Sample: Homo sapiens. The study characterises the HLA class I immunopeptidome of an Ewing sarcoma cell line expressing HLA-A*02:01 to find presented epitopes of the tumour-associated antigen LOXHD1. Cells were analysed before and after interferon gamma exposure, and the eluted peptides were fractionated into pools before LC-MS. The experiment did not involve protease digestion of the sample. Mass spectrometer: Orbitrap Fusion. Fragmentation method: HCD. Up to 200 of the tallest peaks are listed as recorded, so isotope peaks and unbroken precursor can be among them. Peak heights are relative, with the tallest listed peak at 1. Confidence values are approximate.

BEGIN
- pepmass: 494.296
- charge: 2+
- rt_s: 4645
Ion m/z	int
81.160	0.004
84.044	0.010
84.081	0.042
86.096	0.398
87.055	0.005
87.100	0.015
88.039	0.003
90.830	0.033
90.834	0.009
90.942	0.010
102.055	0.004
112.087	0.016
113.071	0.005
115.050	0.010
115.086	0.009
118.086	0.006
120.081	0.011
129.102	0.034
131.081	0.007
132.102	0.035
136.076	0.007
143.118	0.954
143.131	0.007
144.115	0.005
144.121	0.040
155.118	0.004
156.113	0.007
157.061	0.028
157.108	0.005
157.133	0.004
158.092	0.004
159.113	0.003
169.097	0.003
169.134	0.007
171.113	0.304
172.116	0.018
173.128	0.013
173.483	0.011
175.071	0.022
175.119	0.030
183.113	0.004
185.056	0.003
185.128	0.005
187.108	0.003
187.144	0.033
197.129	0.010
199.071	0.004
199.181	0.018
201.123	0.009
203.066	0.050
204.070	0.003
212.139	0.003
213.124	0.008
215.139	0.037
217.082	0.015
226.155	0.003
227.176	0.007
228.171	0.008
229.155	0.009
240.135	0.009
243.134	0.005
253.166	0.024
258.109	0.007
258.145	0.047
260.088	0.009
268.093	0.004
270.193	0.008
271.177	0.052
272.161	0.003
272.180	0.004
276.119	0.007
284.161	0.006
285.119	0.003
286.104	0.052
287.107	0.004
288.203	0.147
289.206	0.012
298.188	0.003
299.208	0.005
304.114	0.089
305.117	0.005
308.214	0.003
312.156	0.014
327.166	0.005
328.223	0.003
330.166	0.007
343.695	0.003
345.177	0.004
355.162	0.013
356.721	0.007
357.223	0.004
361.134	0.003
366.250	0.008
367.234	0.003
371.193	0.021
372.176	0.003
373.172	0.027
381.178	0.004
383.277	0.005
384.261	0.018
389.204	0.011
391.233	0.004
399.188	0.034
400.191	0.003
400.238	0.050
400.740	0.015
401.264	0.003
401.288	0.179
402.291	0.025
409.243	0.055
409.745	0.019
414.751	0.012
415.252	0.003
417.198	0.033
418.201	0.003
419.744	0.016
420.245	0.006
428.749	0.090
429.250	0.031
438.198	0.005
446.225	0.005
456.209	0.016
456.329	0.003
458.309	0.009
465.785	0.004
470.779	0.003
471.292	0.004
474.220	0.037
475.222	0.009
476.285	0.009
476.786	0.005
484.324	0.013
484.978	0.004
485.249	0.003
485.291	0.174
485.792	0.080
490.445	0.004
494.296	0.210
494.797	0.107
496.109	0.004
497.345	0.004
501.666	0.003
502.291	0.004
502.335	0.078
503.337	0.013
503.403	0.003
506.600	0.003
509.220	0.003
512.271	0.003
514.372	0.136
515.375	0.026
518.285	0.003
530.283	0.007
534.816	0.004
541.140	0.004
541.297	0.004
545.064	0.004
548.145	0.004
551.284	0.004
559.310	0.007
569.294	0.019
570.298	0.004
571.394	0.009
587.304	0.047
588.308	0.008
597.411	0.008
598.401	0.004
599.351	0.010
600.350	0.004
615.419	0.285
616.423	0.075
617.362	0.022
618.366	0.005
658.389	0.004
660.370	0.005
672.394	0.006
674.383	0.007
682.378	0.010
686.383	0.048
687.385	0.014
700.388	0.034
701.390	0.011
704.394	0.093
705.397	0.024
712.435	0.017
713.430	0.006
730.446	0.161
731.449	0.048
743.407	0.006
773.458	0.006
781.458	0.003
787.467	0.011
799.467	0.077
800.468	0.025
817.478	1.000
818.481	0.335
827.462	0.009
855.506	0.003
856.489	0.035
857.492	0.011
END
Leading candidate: GISDTLIRL - high, 99%
Calculated mass: 986.5760 Da
Matched intensity: 85%
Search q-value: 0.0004
Source protein: Cystathionine gamma-lyase (CTH, P32929)
Labelled peaks: 86.096 -> immonium L/I, 87.100 -> immonium L/I iso1, 88.039 -> immonium D, 112.087 -> immonium R-NH3, 132.102 -> y1, 143.118 -> a2, 144.121 -> a2 iso1, 171.113 -> b2, 172.116 -> b2 iso1, 173.128 -> int(IS-CO), 175.071 -> int(SD-CO), 183.113 -> int(IS-H2O), 185.056 -> int(SD-H2O), 187.144 -> int(TL-CO), 197.129 -> int(TL-H2O), 199.071 -> int(DT-H2O), 199.181 -> int(LI-CO), 201.123 -> int(IS), 203.066 -> int(SD), 204.070 -> int(SD) iso1, 215.139 -> int(TL), 217.082 -> int(DT), 227.176 -> int(LI), 240.135 -> b3-H2O, 258.145 -> b3, 270.193 -> y2-H2O, 271.177 -> y2-NH3, 272.180 -> y2-NH3 iso1, 286.104 -> int(SDT-H2O), 287.107 -> int(SDT-H2O) iso1, 288.203 -> y2, 289.206 -> y2 iso1, 299.208 -> y5-H2O++, 304.114 -> int(SDT), 305.117 -> int(SDT) iso1, 308.214 -> y5++, 312.156 -> int(DTL-H2O), 328.223 -> int(TLI), 330.166 -> int(DTL), 345.177 -> a4, 355.162 -> b4-H2O, 356.721 -> y6-H2O++, 357.223 -> y6-H2O++ iso1, 373.172 -> b4, 383.277 -> y3-H2O, 384.261 -> y3-NH3, 400.238 -> y7-H2O++, 400.740 -> y7-H2O++ iso1, 401.288 -> y3, 402.291 -> y3 iso1, 409.243 -> y7++, 409.745 -> y7++ iso1, 417.198 -> int(ISDT), 418.201 -> int(ISDT) iso1, 419.744 -> b8-H2O++, 420.245 -> b8-H2O++ iso1, 428.749 -> b8++, 429.250 -> b8++ iso1, 446.225 -> a5, 456.209 -> b5-H2O, 465.785 -> y8++, 474.220 -> b5, 475.222 -> b5 iso1, 484.324 -> int(TLIR), 485.291 -> prec-H2O++, 485.792 -> prec-H2O++ iso1, 494.296 -> prec++, 494.797 -> prec++ iso1, 497.345 -> y4-NH3, 514.372 -> y4, 515.375 -> y4 iso1, 559.310 -> a6, 569.294 -> b6-H2O, 570.298 -> b6-H2O iso1, 587.304 -> b6, 588.308 -> b6 iso1, 597.411 -> y5-H2O, 615.419 -> y5, 616.423 -> y5 iso1, 672.394 -> a7, 682.378 -> b7-H2O, 700.388 -> b7, 701.390 -> b7 iso1, 712.435 -> y6-H2O, 730.446 -> y6, 731.449 -> y6 iso1, 799.467 -> y7-H2O, 800.468 -> y7-H2O iso1, 817.478 -> y7, 818.481 -> y7 iso1, 856.489 -> b8, 857.492 -> b8 iso1